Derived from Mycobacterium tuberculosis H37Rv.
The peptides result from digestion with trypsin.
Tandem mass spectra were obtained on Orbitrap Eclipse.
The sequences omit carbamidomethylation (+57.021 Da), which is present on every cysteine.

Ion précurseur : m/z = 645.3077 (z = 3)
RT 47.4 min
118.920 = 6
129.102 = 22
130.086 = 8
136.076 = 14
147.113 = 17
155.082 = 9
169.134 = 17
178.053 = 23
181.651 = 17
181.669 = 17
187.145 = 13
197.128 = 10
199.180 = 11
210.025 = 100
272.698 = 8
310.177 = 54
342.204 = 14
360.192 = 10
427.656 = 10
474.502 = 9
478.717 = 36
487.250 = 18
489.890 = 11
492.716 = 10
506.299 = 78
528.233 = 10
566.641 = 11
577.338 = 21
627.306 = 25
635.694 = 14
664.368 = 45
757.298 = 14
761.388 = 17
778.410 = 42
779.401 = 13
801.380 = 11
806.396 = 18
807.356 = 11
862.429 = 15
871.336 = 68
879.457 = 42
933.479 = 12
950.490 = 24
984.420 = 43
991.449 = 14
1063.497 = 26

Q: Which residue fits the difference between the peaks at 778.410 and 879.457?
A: Between the peaks lies a gap of 101.047, matching threonine (T), for which the residue mass is 101.048.

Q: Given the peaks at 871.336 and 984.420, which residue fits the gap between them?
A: Gap: 113.084 | Match: leucine or isoleucine (L/I) | Residue mass: 113.084

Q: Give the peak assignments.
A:
ion	m/z
y_1	147.11
y_2	310.18
y_4	506.30
y_5	577.34
y_6	664.37
y_7	778.41
y_8	879.46
y_9	950.49
b_7	757.30
b_9	871.34
b_10	984.42
b_10++	492.72
b_11++	528.23
y_1-H2O	129.10
y_1-NH3	130.09
y_7-NH3	761.39
y_8-NH3	862.43
b_2-CH4SO	155.08
b_9-NH3++	427.66
int PV-CO	169.13
int PV	197.13
int PVY	360.19
Y immonium	136.08

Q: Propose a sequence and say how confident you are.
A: AM[Oxidation]NDHTAGGLATNSAPVYK
Estimated confidence: confident
Could also be: none

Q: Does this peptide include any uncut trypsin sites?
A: Missed cleavages: none.

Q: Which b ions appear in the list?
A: b7, b9, b10 and b11.

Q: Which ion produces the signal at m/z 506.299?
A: At m/z 506.299 the ion is y_4, which denotes the last 4 residues (PVYK), charge 1+.